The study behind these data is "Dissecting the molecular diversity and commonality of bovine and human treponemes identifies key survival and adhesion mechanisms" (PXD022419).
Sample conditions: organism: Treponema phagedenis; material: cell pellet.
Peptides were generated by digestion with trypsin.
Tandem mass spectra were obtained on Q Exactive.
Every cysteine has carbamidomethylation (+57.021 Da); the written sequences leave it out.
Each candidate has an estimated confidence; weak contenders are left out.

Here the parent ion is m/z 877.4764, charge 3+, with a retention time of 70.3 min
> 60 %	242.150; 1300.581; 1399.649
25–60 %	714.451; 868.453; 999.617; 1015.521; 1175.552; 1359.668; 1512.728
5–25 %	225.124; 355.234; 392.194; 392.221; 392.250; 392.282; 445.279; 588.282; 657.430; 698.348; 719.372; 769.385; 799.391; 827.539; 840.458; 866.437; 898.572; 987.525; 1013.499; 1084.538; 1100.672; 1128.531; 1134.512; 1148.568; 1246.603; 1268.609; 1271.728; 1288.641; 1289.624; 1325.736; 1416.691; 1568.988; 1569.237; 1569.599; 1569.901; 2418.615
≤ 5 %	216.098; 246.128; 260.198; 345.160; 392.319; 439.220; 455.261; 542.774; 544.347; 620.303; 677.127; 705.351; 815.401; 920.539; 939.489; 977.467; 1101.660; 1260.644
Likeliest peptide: LSERPDAVFCLAGNTTAIGLVNAIK
Reliability: probable, 90%
Alternatives: nothing close
Chemical formula: C115H192N32O36S
Theoretical neutral mass: 2629.3898 Da
Precursor error: +6.7 ppm
Order not fixed by the main ion series: L1-D6, N22-A23, I24-K25
Matched peaks: internal LAG = 242.150 | b8+ = 868.453 | b9+ = 1015.521 | y7+ = 714.451 | b10+ = 1175.552 | b14-H2O+ = 1512.728 | y10+ = 999.617 | b12+ = 1359.668 | y8+ = 827.539 | internal AIGL = 355.234 | y13+ = 1271.728 | b7+ = 769.385 | y9+ = 898.572 | b13+ = 1416.691 | y4+ = 445.279 | y11+ = 1100.672 | b10++ = 588.282 | b6+ = 698.348 | a9+ = 987.525 | b11+ = 1288.641 | y14-NH3+ = 1325.736 | y6+ = 657.430 | a8+ = 840.458 | y5+ = 544.347 | y2+ = 260.198 | a11+ = 1260.644 | internal NT = 216.098 | internal CLA = 345.160